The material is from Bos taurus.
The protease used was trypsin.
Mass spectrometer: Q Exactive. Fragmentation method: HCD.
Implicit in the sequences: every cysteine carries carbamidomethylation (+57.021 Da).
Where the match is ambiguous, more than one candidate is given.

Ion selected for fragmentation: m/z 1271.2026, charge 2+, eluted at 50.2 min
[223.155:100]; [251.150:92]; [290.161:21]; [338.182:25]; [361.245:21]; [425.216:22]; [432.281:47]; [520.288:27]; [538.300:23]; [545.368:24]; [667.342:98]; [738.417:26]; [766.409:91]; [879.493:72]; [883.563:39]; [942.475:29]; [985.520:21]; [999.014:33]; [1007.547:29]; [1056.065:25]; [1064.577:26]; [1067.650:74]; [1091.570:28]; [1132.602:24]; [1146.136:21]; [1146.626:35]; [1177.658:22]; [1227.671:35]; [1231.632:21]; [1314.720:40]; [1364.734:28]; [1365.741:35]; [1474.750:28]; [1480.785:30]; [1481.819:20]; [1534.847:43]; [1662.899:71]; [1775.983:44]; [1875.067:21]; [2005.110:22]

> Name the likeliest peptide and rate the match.
HISSLEVIGAGLHCPSPQLIATLK 99%

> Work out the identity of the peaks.
223.155: a2, 251.150: b2, 338.182: b3, 361.245: y3, 425.216: b4, 432.281: y4, 520.288: b5-H2O, 538.300: b5, 545.368: y5, 667.342: b6, 738.417: a7, 766.409: b7, 879.493: b8, 883.563: y8, 942.475: b18++, 999.014: b19++, 1007.547: b10, 1064.577: b11, 1067.650: y10, 1132.602: b22-H2O++, 1146.136: y22++, 1177.658: b12, 1227.671: y11, 1314.720: b13, 1364.734: y12, 1365.741: y12 isotope, 1474.750: b14, 1534.847: y14, 1662.899: y16, 1775.983: y17, 1875.067: y18

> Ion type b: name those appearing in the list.
b2, b3, b4, b5, b6, b7, b8, b10, b11, b12, b13, b14, b18 and b19.

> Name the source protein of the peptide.
Multifunctional fusion protein (PPBP, F1MD83), residues 248 to 271 (shared; other genes: 1).

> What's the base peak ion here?
Assignment for m/z 223.155: a2, i.e. the first 2 residues (HI), charge 1+, minus CO.